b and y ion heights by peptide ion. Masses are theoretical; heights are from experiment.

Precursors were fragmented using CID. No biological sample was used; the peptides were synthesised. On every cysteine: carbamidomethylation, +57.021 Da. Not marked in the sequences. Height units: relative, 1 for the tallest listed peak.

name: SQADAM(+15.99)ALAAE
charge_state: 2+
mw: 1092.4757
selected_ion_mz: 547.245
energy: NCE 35
masses: [216.098, 219.098, 287.135, 290.135, 402.162, 403.219, 473.199, 474.256, 620.234, 621.291, 691.272, 692.328, 804.356, 807.355, 875.393, 946.430]
heights: [0.03, 0.36, 0.09, 0.30, 0.12, 0.21, 1.00, 0.85, 0.58, 0.33, 0.18, 0.09, 0.79, 0.06, 0.79, 0.73]
ann: ["b_2", "y_2", "b_3", "y_3", "b_4", "y_4", "b_5", "y_5", "b_6", "y_6", "b_7", "y_7", "b_8", "y_8", "b_9", "b_10"]

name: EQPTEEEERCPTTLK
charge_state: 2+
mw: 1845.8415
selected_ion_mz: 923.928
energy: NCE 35
masses: [361.245, 559.345, 567.285, 644.759, 696.327, 719.376, 746.851, 794.333, 795.377, 843.337, 850.875, 859.407, 875.477, 972.379, 1004.519, 1128.480, 1133.562, 1262.604, 1288.511, 1391.647, 1486.611, 1587.659, 1589.748, 1700.743]
heights: [0.03, 0.07, 0.03, 0.03, 0.03, 0.05, 0.03, 0.03, 1.00, 0.03, 0.26, 0.34, 0.16, 0.02, 0.09, 0.05, 0.05, 0.09, 0.07, 0.03, 0.02, 0.03, 0.12, 0.07]
ann: ["y_3", "y_5", "y_9++", "b_10++", "y_11++", "y_6", "y_12++", "b_13++", "y_13++", "b_7", "b_14++", "y_14++", "y_7", "b_8", "y_8", "b_9", "y_9", "y_10", "b_10", "y_11", "b_12", "b_13", "y_13", "b_14"]

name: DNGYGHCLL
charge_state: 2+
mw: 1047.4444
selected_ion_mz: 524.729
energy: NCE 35
masses: [230.077, 245.186, 271.641, 287.099, 381.684, 402.640, 405.217, 410.195, 450.162, 459.182, 467.216, 507.183, 542.276, 599.297, 644.242, 762.360, 804.273, 819.382, 917.357]
heights: [0.09, 0.08, 0.01, 0.05, 0.02, 0.06, 0.15, 0.11, 0.29, 1.00, 0.34, 0.65, 0.02, 0.25, 0.04, 0.11, 0.17, 0.32, 0.52]
ann: ["b_2", "y_2", "y_4++", "b_3", "y_6++", "b_7++", "y_3", "y_7++", "b_4", "b_8++", "y_8++", "b_5", "y_4", "y_5", "b_6", "y_6", "b_7", "y_7", "b_8"]

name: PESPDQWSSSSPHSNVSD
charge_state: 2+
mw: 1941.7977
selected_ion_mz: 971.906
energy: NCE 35
masses: [314.135, 411.187, 434.188, 521.220, 526.214, 654.273, 658.279, 709.303, 711.800, 755.332, 766.816, 812.337, 815.342, 840.352, 842.364, 858.858, 861.871, 905.387, 923.380, 927.384, 929.396, 1014.416, 1016.428, 1101.448, 1103.460, 1188.480, 1285.533, 1289.539, 1417.598, 1422.592, 1509.624, 1532.625, 1629.678]
heights: [0.09, 0.01, 0.01, 0.03, 0.15, 0.09, 0.14, 0.07, 0.06, 0.68, 0.01, 0.33, 0.86, 0.21, 0.24, 0.05, 1.00, 0.33, 0.02, 0.12, 0.20, 0.06, 0.29, 0.10, 0.53, 0.20, 0.03, 0.27, 0.13, 0.13, 0.05, 0.02, 0.28]
ann: ["b_3", "b_4", "y_4", "y_5", "b_5", "b_6", "y_6", "y_13++", "b_13++", "y_7", "y_14++", "b_15++", "y_15++", "b_7", "y_8", "y_16++", "b_16++", "b_17++", "y_17++", "b_8", "y_9", "b_9", "y_10", "b_10", "y_11", "b_11", "b_12", "y_12", "y_13", "b_13", "b_14", "y_14", "y_15"]

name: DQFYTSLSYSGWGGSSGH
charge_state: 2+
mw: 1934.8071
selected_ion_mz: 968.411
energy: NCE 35
masses: [300.130, 387.162, 391.161, 444.184, 501.205, 554.225, 641.278, 655.272, 687.284, 691.802, 742.304, 744.306, 773.334, 831.338, 846.868, 855.388, 910.897, 942.420, 994.401, 1081.433, 1105.484, 1192.516, 1194.517, 1249.537, 1281.549, 1382.597, 1435.616, 1492.638, 1545.661, 1549.659, 1636.691, 1692.729]
heights: [0.02, 0.02, 0.11, 0.09, 0.28, 0.06, 0.01, 0.09, 0.16, 0.02, 0.05, 0.46, 0.03, 0.69, 0.16, 0.22, 0.05, 0.23, 0.44, 1.00, 0.06, 0.14, 0.23, 0.03, 0.27, 0.26, 0.09, 0.04, 0.09, 0.02, 0.02, 0.03]
ann: ["y_3", "y_4", "b_3", "y_5", "y_6", "b_4", "y_13++", "b_5", "y_7", "y_14++", "b_6", "y_8", "y_15++", "y_9", "y_16++", "b_7", "y_17++", "b_8", "y_10", "y_11", "b_9", "b_10", "y_12", "b_11", "y_13", "y_14", "b_12", "b_13", "y_15", "b_14", "b_15", "y_16"]

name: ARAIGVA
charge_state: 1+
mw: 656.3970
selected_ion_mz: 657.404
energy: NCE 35
masses: [189.123, 228.146, 246.145, 299.183, 359.229, 412.267, 430.266, 469.288, 568.357, 586.367]
heights: [0.02, 0.22, 0.01, 0.09, 0.02, 0.12, 0.31, 0.14, 0.76, 1.00]
ann: ["y_2", "b_2", "y_3", "b_3", "y_4", "b_4", "y_5", "b_5", "b_6", "y_6"]

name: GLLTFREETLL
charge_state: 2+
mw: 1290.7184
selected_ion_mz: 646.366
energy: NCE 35
masses: [245.186, 284.197, 346.234, 385.245, 473.753, 475.276, 504.772, 524.277, 532.313, 561.314, 580.819, 604.319, 617.856, 688.414, 760.420, 817.457, 907.488, 946.499, 1008.536, 1047.547, 1121.620, 1160.631]
heights: [0.05, 0.03, 0.03, 0.03, 0.02, 0.01, 0.02, 0.29, 0.01, 0.12, 1.00, 0.03, 0.06, 0.05, 0.06, 0.05, 0.08, 0.19, 0.12, 0.32, 0.02, 0.08]
ann: ["y_2", "b_3", "y_3", "b_4", "b_8++", "y_4", "y_8++", "b_9++", "b_5", "y_9++", "b_10++", "y_5", "y_10++", "b_6", "y_6", "b_7", "y_7", "b_8", "y_8", "b_9", "y_9", "b_10"]

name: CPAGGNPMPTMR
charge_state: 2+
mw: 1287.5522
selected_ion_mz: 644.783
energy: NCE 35
masses: [258.091, 306.159, 329.128, 366.680, 386.149, 407.207, 423.702, 443.171, 452.212, 480.723, 504.260, 516.242, 557.214, 564.768, 635.300, 654.266, 732.353, 785.307, 846.396, 882.360, 903.418, 960.439, 983.407, 1031.476, 1114.448]
heights: [0.03, 0.01, 0.18, 0.01, 0.05, 0.03, 0.02, 0.05, 0.02, 0.02, 0.39, 0.10, 0.26, 0.17, 1.00, 0.02, 0.84, 0.13, 0.11, 0.02, 0.14, 0.31, 0.01, 0.12, 0.04]
ann: ["b_2", "y_2", "b_3", "y_6++", "b_4", "y_3", "y_7++", "b_5", "y_8++", "y_9++", "y_4", "y_10++", "b_6", "y_11++", "y_5", "b_7", "y_6", "b_8", "y_7", "b_9", "y_8", "y_9", "b_10", "y_10", "b_11"]

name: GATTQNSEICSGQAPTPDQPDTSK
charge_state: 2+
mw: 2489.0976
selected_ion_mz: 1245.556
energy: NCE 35
masses: [450.219, 547.272, 675.331, 789.337, 790.358, 887.411, 902.421, 988.458, 1062.452, 1080.479, 1085.511, 1149.484, 1156.548, 1181.527, 1206.505, 1284.607, 1334.564, 1341.628, 1405.601, 1428.660, 1502.654, 1588.691, 1603.702, 1701.775, 1815.781, 1830.817, 1917.849, 1943.840]
heights: [0.01, 0.20, 0.12, 0.01, 0.02, 0.64, 0.06, 0.04, 0.03, 0.03, 1.00, 0.03, 0.49, 0.04, 0.03, 0.01, 0.18, 0.12, 0.40, 0.16, 0.02, 0.28, 0.29, 0.12, 0.14, 0.05, 0.06, 0.16]
ann: ["y_4", "y_5", "y_6", "b_8", "y_7", "y_8", "b_9", "y_9", "b_10", "y_20++", "y_10", "b_11", "y_11", "y_22++", "b_12", "y_12", "b_13", "y_13", "b_14", "y_14", "b_15", "y_15", "b_16", "y_16", "b_18", "y_17", "y_18", "b_19"]

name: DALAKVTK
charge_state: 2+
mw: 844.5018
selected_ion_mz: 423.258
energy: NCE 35
masses: [147.113, 187.071, 248.160, 300.155, 330.226, 347.229, 365.745, 371.193, 475.324, 499.287, 546.361, 598.356, 659.445, 699.404]
heights: [0.08, 0.34, 0.07, 0.25, 0.82, 0.12, 0.95, 0.15, 0.22, 0.03, 1.00, 0.07, 0.52, 0.15]
ann: ["y_1", "b_2", "y_2", "b_3", "y_6++", "y_3", "y_7++", "b_4", "y_4", "b_5", "y_5", "b_6", "y_6", "b_7"]